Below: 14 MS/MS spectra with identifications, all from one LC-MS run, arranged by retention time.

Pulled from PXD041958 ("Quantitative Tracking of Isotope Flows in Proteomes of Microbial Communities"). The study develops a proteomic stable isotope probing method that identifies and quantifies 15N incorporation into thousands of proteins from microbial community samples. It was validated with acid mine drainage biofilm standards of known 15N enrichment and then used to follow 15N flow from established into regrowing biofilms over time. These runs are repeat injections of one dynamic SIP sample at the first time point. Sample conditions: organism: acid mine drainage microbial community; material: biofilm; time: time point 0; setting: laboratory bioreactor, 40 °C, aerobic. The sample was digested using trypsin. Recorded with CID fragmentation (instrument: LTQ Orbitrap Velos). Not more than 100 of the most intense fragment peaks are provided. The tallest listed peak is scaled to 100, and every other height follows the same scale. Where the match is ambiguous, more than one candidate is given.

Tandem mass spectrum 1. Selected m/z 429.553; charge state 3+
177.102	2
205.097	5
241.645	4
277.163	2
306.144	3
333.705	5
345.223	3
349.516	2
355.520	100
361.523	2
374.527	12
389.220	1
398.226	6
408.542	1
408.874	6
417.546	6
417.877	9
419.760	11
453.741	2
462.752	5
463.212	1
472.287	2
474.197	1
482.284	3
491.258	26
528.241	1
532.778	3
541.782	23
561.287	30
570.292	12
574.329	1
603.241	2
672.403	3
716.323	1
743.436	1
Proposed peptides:
1. FGTGEEIAHAVR (0.99)
Matched intensity: 47% | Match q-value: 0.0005 | Precursor neutral mass: 1285.637 Da | Order not shown by the fragments: A10-R12
Identified fragments: [(177.102, "a2"), (205.097, "b2"), (241.645, "y4^2"), (277.163, "y5^2"), (306.144, "b3"), (333.705, "y6^2"), (345.223, "y3"), (361.523, "y10^3"), (389.220, "y7-18^2"), (398.226, "y7^2"), (453.741, "y8-18^2"), (462.752, "y8^2"), (474.197, "b5-18"), (482.284, "y4"), (491.258, "y9^2"), (532.778, "y10-18^2"), (541.782, "y10^2"), (561.287, "y11-18^2"), (570.292, "y11^2"), (603.241, "b6-18"), (716.323, "b7-18")]

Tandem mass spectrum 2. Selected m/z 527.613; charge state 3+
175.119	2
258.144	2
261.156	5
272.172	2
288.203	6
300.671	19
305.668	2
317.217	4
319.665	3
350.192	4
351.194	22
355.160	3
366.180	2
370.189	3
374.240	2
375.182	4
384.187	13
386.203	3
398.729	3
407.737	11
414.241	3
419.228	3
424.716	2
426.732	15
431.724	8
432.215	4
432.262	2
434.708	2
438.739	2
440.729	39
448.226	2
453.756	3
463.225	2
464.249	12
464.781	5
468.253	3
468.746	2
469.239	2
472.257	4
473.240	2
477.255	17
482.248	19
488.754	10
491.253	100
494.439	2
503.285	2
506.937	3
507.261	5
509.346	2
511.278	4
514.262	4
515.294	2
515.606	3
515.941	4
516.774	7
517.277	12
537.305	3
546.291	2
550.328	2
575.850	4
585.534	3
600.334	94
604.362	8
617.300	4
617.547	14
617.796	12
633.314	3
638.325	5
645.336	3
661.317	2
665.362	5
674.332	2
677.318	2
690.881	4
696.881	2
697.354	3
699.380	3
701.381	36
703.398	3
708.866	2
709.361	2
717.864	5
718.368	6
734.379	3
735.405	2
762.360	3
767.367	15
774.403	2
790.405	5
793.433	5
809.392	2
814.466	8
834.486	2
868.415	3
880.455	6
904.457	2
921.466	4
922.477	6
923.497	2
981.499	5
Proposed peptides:
1. TAHNITEITPDLQK (0.90)
Matched intensity: 59% | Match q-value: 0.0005 | Precursor neutral mass: 1579.817 Da | Order not shown by the fragments: T1-T6, D11-Q13
Identified fragments: [(258.144, "y2-17"), (300.671, "y5^2"), (319.665, "b6^2"), (351.194, "y6^2"), (375.182, "b7-18^2"), (384.187, "b7^2"), (398.729, "y7-18^2"), (407.737, "y7^2"), (431.724, "b8-18^2"), (432.215, "b8-17^2"), (440.729, "b8^2"), (472.257, "y8^2"), (482.248, "b9-18^2"), (491.253, "b9^2"), (503.285, "y4"), (600.334, "y5"), (638.325, "b6"), (701.381, "y6"), (717.864, "b13^2"), (718.368, "b13^2 iso1"), (767.367, "b7"), (814.466, "y7"), (880.455, "b8"), (981.499, "b9")]

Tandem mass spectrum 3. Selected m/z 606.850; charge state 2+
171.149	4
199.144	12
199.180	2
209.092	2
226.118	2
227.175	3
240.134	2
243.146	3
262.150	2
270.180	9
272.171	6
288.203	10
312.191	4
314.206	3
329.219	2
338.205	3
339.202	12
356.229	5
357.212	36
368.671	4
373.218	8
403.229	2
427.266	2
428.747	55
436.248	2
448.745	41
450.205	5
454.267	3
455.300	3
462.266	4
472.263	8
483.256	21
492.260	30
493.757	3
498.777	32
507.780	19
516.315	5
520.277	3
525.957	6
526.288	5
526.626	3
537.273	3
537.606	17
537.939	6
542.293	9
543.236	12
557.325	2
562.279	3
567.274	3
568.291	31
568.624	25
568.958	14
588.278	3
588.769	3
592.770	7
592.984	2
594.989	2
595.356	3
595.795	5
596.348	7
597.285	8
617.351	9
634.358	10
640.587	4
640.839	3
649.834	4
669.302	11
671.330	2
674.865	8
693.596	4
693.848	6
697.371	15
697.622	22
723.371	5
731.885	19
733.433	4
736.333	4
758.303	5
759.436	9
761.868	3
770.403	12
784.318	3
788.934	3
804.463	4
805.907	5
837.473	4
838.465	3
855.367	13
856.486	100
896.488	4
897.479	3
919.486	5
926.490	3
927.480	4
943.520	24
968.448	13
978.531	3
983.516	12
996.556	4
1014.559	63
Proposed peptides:
1. VVASPPSLSLSR (0.99)
Matched intensity: 41% | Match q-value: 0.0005 | Precursor neutral mass: 1211.685 Da | Order not shown by the fragments: P6-L8, S11-R12
Identified fragments: [(171.149, "a2"), (199.144, "b2"), (262.150, "y2"), (270.180, "b3"), (314.206, "LSL internal"), (329.219, "a4"), (339.202, "b4-18"), (357.212, "b4"), (428.747, "y8^2"), (454.267, "b5"), (462.266, "y4"), (472.263, "y9^2"), (498.777, "y10-18^2"), (507.780, "y10^2"), (759.436, "y7"), (838.465, "b9"), (856.486, "y8"), (926.490, "y9-17"), (943.520, "y9"), (1014.559, "y10")]

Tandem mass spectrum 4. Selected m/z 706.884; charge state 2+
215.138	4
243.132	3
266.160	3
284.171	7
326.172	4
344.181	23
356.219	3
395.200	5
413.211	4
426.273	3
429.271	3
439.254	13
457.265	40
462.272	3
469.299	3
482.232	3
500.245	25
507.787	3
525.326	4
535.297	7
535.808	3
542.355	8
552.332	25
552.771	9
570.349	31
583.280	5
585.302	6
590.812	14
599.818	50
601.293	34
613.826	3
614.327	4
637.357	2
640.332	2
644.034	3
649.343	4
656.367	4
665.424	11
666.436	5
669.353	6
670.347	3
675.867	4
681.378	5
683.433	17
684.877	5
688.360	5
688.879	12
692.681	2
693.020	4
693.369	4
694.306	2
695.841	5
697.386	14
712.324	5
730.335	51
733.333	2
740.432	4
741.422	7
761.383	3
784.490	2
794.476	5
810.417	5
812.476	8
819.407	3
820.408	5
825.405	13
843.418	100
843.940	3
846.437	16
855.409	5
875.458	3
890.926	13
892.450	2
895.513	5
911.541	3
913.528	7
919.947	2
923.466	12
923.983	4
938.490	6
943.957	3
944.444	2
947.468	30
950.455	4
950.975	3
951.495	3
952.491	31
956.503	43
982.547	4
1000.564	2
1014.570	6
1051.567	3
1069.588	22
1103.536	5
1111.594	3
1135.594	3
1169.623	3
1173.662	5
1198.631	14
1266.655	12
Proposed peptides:
1. TLELILETSEHK (0.99)
Matched intensity: 63% | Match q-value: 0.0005 | Precursor neutral mass: 1411.753 Da | Order not shown by the fragments: T1-L2
Identified fragments: [(215.138, "b2"), (243.132, "LE internal"), (266.160, "y2-18"), (284.171, "y2"), (326.172, "b3-18"), (344.181, "b3"), (356.219, "LEL internal"), (395.200, "y3-18"), (413.211, "y3"), (429.271, "a4"), (439.254, "b4-18"), (457.265, "b4"), (469.299, "LELI internal"), (482.232, "y4-18"), (500.245, "y4"), (535.297, "y9^2"), (542.355, "a5"), (570.349, "b5"), (583.280, "y5-18"), (590.812, "y10-18^2"), (599.818, "y10^2"), (601.293, "y5"), (665.424, "b6-18"), (683.433, "b6"), (712.324, "y6-18"), (730.335, "y6"), (812.476, "b7"), (825.405, "y7-18"), (843.418, "y7"), (895.513, "b8-18"), (913.528, "b8"), (938.490, "y8-18"), (956.503, "y8"), (982.547, "b9-18"), (1051.567, "y9-18"), (1069.588, "y9"), (1111.594, "b10-18"), (1198.631, "y10"), (1266.655, "b11")]

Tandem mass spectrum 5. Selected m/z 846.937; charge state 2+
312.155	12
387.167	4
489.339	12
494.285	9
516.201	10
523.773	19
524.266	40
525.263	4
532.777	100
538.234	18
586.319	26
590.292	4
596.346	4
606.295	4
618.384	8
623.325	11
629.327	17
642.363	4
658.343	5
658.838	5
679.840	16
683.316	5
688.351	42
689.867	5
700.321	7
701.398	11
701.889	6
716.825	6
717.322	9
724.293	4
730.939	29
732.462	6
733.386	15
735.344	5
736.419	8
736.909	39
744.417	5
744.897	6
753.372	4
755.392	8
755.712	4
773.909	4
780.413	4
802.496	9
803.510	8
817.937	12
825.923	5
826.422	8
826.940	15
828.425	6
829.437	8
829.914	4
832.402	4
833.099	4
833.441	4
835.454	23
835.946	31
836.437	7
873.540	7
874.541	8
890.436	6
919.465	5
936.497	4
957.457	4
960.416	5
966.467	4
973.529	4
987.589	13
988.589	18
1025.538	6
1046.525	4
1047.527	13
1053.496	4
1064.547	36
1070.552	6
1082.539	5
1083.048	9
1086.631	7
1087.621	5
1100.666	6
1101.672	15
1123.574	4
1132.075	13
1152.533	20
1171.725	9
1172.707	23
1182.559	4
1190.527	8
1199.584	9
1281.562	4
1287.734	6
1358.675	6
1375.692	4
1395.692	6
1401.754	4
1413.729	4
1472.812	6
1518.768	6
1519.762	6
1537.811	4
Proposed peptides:
1. FGIPVDQALEEYRR (0.99)
Matched intensity: 38% | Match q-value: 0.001 | Precursor neutral mass: 1691.859 Da | Order not shown by the fragments: F1-G2, P4-V5, L9-E10, Y12-R13
Identified fragments: [(312.155, "PVD internal"), (494.285, "y3"), (523.773, "y8-18^2"), (524.266, "y8-17^2"), (532.777, "y8^2"), (590.292, "y9^2"), (606.295, "y4-17"), (623.325, "y4"), (629.327, "b6"), (679.840, "y11-17^2"), (688.351, "y11^2"), (735.344, "y5-17"), (744.897, "y12^2"), (828.425, "b8"), (919.465, "y7-17"), (936.497, "y7"), (1046.525, "y8-18"), (1047.527, "y8-17"), (1064.547, "y8"), (1070.552, "b10"), (1182.559, "b11-17"), (1199.584, "b11"), (1358.675, "y11-17"), (1375.692, "y11"), (1518.768, "b13"), (1519.762, "b13 iso1")]

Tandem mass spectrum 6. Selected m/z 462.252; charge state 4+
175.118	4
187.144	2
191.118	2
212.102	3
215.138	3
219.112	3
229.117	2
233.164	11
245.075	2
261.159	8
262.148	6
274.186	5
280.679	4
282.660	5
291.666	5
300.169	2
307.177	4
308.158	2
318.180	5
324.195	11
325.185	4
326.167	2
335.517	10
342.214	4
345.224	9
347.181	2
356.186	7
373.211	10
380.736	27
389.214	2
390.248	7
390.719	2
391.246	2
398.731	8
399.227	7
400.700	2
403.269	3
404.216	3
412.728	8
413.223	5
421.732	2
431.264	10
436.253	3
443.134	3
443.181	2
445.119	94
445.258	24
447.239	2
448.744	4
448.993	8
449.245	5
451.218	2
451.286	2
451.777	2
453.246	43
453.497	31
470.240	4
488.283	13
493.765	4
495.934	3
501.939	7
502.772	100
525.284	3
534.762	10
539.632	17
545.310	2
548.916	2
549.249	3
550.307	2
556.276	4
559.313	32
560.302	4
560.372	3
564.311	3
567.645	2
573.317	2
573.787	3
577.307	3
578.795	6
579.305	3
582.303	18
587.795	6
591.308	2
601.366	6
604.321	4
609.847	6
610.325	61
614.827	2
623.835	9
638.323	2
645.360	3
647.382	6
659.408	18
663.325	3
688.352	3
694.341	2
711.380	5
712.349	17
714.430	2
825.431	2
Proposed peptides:
1. QTLKEEIDEISGLKSR (0.99)
Matched intensity: 43% | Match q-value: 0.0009 | Precursor neutral mass: 1844.979 Da | Order not shown by the fragments: G12-L13
Identified fragments: [(175.118, "y1"), (187.144, "TL-28 internal"), (212.102, "b2-18"), (215.138, "TL internal"), (229.117, "ID internal"), (245.075, "DE internal"), (262.148, "y2"), (280.679, "y5^2"), (291.666, "b5-18^2"), (324.195, "y6^2"), (325.185, "b3-18"), (326.167, "b3-17"), (335.517, "y9^3"), (356.186, "b6-18^2"), (373.211, "y10^3"), (380.736, "y7^2"), (390.248, "y3"), (412.728, "b7-18^2"), (413.223, "b7-17^2"), (421.732, "b7^2"), (436.253, "y8-18^2"), (445.258, "y8^2"), (470.240, "b8-18^2"), (493.765, "y9-18^2"), (501.939, "y13^3"), (502.772, "y9^2"), (534.762, "b9-18^2"), (539.632, "y14^3"), (550.307, "y10-18^2"), (559.313, "y10^2"), (573.317, "y15^3"), (591.308, "b10-18^2"), (614.827, "y11-18^2"), (623.835, "y11^2"), (647.382, "y6"), (663.325, "b12-18^2"), (688.352, "y12^2"), (712.349, "b6-17"), (825.431, "b7-17")]

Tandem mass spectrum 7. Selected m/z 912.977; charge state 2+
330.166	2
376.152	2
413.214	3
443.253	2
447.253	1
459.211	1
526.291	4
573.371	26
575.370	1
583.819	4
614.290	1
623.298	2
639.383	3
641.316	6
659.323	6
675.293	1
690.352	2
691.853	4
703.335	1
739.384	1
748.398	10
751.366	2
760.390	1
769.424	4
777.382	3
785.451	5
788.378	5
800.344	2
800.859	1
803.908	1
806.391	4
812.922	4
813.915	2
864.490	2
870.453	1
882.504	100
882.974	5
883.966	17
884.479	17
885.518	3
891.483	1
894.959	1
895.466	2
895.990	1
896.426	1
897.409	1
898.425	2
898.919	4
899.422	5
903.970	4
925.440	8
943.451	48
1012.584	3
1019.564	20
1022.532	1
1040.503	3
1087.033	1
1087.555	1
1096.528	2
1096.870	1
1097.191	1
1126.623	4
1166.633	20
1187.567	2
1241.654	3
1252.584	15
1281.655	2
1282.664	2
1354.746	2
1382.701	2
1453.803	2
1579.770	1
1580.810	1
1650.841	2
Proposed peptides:
1. SIELTDFHPPDTLLAR (0.99)
Matched intensity: 72% | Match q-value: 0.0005 | Precursor neutral mass: 1823.939 Da | Order not shown by the fragments: S1-I2, P10-D11, T12-A15
Identified fragments: [(330.166, "b3"), (443.253, "b4"), (459.211, "ELTD internal"), (526.291, "b5-18"), (573.371, "y5"), (583.819, "y10^2"), (641.316, "b6-18"), (659.323, "b6"), (691.853, "y12^2"), (748.398, "y13^2"), (785.451, "y7"), (788.378, "b7-18"), (803.908, "y14-18^2"), (806.391, "b7"), (812.922, "y14^2"), (864.490, "y8-18"), (882.504, "y8"), (903.970, "parent-18^2"), (925.440, "b8-18"), (943.451, "b8"), (1019.564, "y9"), (1040.503, "b9"), (1166.633, "y10"), (1252.584, "b11"), (1281.655, "y11"), (1282.664, "y11 iso1"), (1382.701, "y12"), (1650.841, "b15")]

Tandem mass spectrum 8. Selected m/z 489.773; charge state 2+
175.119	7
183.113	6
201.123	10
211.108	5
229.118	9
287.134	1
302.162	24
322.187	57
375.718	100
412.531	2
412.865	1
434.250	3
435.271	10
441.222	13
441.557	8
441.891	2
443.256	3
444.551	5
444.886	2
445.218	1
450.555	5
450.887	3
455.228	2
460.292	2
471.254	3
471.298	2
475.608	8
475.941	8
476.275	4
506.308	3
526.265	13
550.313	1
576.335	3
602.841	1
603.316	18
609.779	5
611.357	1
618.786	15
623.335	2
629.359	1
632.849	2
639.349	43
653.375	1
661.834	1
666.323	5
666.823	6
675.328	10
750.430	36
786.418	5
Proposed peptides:
1. EVPFALFR (0.99)
Matched intensity: 63% | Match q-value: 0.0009 | Precursor neutral mass: 977.531 Da | Order not shown by the fragments: E1-V2
Identified fragments: [(175.119, "y1"), (201.123, "a2"), (211.108, "b2-18"), (229.118, "b2"), (322.187, "y2"), (375.718, "y6^2"), (435.271, "y3"), (455.228, "b4-18"), (506.308, "y4"), (526.265, "b5-18"), (639.349, "b6-18"), (653.375, "y5"), (750.430, "y6"), (786.418, "b7-18")]

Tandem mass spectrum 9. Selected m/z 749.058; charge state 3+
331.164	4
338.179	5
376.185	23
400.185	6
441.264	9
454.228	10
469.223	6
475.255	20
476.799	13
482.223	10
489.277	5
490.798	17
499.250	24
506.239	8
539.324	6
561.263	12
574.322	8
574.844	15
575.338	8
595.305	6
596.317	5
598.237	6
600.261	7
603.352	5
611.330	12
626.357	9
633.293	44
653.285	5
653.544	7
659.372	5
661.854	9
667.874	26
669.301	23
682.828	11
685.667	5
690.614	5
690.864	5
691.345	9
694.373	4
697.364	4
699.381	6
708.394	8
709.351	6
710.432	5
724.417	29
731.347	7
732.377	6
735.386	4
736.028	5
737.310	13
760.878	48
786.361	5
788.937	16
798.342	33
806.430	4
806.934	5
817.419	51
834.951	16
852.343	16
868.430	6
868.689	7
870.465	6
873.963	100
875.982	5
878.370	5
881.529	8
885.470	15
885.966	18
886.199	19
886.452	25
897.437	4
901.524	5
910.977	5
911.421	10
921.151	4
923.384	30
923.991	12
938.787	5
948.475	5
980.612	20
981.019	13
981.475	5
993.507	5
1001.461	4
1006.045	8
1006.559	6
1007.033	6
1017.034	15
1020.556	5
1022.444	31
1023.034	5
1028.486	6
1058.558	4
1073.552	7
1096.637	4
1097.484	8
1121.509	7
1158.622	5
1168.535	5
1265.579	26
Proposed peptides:
1. VGENVLIRVPAGEIEYEVCR (0.99)
Matched intensity: 47% | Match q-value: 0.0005 | Precursor neutral mass: 2244.152 Da | Order not shown by the fragments: G2-N4, E17-R20
Identified fragments: [(400.185, "b4"), (441.264, "b8^2"), (482.223, "b5-17"), (490.798, "b9^2"), (499.250, "b5"), (506.239, "y4"), (539.324, "b10^2"), (574.844, "b11^2"), (595.305, "b6-17"), (603.352, "b12^2"), (633.293, "y11^2"), (667.874, "b13^2"), (669.301, "y5"), (682.828, "y12^2"), (708.394, "b7-17"), (724.417, "b14^2"), (760.878, "y13^2"), (788.937, "b15^2"), (798.342, "y6"), (817.419, "y14^2"), (870.465, "b16^2"), (873.963, "y15^2"), (881.529, "b8"), (911.421, "y7"), (1073.552, "y19^2"), (1097.484, "y9"), (1168.535, "y10"), (1265.579, "y11")]

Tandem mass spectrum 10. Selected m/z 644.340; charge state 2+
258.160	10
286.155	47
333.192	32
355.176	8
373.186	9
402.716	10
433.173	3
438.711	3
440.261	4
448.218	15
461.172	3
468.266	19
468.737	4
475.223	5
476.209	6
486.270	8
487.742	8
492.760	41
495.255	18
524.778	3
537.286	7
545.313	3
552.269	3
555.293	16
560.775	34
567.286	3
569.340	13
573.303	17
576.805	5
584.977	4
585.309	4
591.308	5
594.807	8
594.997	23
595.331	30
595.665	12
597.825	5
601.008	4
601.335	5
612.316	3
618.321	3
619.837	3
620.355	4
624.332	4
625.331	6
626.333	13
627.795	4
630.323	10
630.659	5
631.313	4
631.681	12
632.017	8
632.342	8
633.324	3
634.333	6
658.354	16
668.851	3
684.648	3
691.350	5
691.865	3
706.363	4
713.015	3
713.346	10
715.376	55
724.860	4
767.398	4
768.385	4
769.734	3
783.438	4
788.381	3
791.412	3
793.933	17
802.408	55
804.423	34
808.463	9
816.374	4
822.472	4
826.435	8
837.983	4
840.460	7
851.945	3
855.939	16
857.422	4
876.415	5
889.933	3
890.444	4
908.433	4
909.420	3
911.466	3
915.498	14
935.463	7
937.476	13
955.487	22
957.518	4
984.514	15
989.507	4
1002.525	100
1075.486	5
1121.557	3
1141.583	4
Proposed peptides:
1. VWSLSGPIDWK (0.99)
Matched intensity: 49% | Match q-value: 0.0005 | Precursor neutral mass: 1286.665 Da | Order not shown by the fragments: P7-I8, W10-K11
Identified fragments: [(258.160, "a2"), (286.155, "b2"), (333.192, "y2"), (355.176, "b3-18"), (373.186, "b3"), (448.218, "y3"), (486.270, "b4"), (492.760, "y9-18^2"), (555.293, "b5-18"), (573.303, "b5"), (594.807, "y10^2"), (612.316, "b6-18"), (630.323, "b6"), (658.354, "y5"), (715.376, "y6"), (802.408, "y7"), (840.460, "b8"), (915.498, "y8"), (937.476, "b9-18"), (955.487, "b9"), (984.514, "y9-18"), (1002.525, "y9")]

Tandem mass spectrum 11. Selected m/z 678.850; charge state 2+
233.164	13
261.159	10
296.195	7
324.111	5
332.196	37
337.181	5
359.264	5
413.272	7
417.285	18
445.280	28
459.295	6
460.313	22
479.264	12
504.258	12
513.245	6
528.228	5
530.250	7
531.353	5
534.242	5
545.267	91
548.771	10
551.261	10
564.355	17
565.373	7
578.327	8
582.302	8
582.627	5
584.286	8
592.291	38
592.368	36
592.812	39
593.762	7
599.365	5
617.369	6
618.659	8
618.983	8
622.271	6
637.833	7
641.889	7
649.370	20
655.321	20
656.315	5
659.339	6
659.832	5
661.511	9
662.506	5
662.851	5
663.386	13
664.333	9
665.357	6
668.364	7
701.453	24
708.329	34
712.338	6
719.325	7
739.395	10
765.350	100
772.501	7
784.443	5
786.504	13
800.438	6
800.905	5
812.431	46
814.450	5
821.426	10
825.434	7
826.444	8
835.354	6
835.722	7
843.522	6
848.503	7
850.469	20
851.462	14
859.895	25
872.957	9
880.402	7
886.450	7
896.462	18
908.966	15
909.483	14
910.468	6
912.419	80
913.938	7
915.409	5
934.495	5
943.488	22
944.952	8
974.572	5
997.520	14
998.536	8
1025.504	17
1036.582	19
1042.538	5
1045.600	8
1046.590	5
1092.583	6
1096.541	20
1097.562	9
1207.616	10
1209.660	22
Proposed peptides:
1. FLALFGYPSADR (0.99)
Matched intensity: 39% | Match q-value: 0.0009 | Precursor neutral mass: 1355.685 Da | Order not shown by the fragments: F1-L2, S9-R12
Identified fragments: [(233.164, "a2"), (261.159, "b2"), (332.196, "b3"), (417.285, "a4"), (445.280, "b4"), (545.267, "y5"), (548.771, "y10^2"), (649.370, "b6"), (708.329, "y6"), (765.350, "y7"), (784.443, "a7"), (812.431, "b7"), (909.483, "b8"), (912.419, "y8"), (1025.504, "y9"), (1096.541, "y10")]

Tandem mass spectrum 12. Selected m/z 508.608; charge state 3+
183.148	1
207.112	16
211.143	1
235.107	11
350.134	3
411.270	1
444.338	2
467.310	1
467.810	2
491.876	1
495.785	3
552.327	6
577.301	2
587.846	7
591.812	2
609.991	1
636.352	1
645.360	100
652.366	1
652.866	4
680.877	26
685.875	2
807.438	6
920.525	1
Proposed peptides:
1. YADALTALKGMLEK (0.90)
Matched intensity: 87% | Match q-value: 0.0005 | Precursor neutral mass: 1522.802 Da | Order not shown by the fragments: T6-K9, G10-K14
Identified fragments: [(207.112, "a2"), (235.107, "b2"), (350.134, "b3"), (495.785, "y9^2"), (552.327, "y10^2"), (577.301, "y5"), (587.846, "y11^2"), (636.352, "y12-18^2"), (645.360, "y12^2"), (680.877, "y13^2")]

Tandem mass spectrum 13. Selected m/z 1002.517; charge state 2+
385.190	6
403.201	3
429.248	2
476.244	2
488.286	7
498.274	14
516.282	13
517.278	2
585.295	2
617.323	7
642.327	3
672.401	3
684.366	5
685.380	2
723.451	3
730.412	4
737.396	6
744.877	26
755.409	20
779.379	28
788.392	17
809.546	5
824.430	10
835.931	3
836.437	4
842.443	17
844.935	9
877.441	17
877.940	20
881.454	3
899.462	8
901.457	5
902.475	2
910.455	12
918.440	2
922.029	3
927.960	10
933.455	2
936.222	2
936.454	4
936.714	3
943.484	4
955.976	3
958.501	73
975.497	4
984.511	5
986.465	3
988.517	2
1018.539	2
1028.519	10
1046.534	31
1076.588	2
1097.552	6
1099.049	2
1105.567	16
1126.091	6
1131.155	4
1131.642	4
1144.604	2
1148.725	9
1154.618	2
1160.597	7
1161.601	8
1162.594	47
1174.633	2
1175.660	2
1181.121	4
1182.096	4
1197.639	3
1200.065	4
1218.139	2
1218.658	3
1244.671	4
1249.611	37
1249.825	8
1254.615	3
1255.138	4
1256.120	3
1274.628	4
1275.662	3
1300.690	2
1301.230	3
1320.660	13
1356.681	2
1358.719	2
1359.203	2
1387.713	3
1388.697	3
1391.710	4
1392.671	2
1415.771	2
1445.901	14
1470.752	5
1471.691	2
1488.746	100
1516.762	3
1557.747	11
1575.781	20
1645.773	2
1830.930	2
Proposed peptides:
1. IAMLSPAASGFPMLEELAR (0.99)
Matched intensity: 70% | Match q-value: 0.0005 | Precursor neutral mass: 2003.019 Da | Order not shown by the fragments: I1-A2, P12-M13, L17-R19
Identified fragments: [(403.201, "AMLS internal"), (429.248, "b4"), (488.286, "y4"), (498.274, "b5-18"), (516.282, "b5"), (617.323, "y5"), (684.366, "b7"), (730.412, "y6"), (737.396, "b8-18"), (744.877, "y14^2"), (755.409, "b8"), (779.379, "y15-18^2"), (788.392, "y15^2"), (824.430, "b9-18"), (835.931, "y16-18^2"), (836.437, "y16-18^2 iso1"), (842.443, "b9"), (844.935, "y16^2"), (881.454, "b10-18"), (899.462, "b10"), (901.457, "y17-18^2"), (910.455, "y17^2"), (958.501, "y8"), (1018.539, "a11"), (1028.519, "b11-18"), (1046.534, "b11"), (1105.567, "y9"), (1162.594, "y10"), (1249.611, "y11"), (1274.628, "b13"), (1320.660, "y12"), (1387.713, "b14"), (1391.710, "y13"), (1470.752, "y14-18"), (1488.746, "y14"), (1516.762, "b15"), (1557.747, "y15-18"), (1575.781, "y15"), (1645.773, "b16")]

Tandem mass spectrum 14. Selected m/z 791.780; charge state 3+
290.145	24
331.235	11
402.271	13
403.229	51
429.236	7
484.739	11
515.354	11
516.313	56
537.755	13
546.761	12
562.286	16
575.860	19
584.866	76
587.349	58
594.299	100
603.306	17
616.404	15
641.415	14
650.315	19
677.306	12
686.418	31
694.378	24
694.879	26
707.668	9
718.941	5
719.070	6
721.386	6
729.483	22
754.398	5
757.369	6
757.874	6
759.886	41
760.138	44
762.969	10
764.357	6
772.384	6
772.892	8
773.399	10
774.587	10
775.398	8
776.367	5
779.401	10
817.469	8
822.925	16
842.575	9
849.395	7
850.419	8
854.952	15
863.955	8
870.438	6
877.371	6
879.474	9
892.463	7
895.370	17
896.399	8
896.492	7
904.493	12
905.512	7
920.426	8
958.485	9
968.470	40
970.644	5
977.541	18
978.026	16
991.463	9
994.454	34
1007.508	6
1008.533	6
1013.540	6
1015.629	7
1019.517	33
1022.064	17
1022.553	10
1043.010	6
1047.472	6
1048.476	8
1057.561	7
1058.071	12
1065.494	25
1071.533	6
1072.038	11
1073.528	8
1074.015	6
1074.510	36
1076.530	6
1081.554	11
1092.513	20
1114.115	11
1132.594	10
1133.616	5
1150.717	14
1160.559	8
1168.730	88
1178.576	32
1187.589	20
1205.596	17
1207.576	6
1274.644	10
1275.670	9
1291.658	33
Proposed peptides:
1. ISVEFSGEAATLPTQIITIAALK (0.99)
Matched intensity: 26% | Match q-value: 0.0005 | Precursor neutral mass: 2372.318 Da | Order not shown by the fragments: I1-E4, F5-E8, P13-T14, A21-K23
Identified fragments: [(331.235, "y3"), (402.271, "y4"), (429.236, "b4"), (515.354, "y5"), (575.860, "y11-18^2"), (584.866, "y11^2"), (616.404, "y6"), (641.415, "y12^2"), (718.941, "y14-17^2"), (729.483, "y7"), (762.969, "y15^2"), (842.575, "y8"), (849.395, "b8"), (920.426, "b9"), (970.644, "y9"), (991.463, "b10"), (1074.510, "b11-18"), (1092.513, "b11"), (1150.717, "y11-18"), (1168.730, "y11"), (1187.589, "b12-18"), (1205.596, "b12")]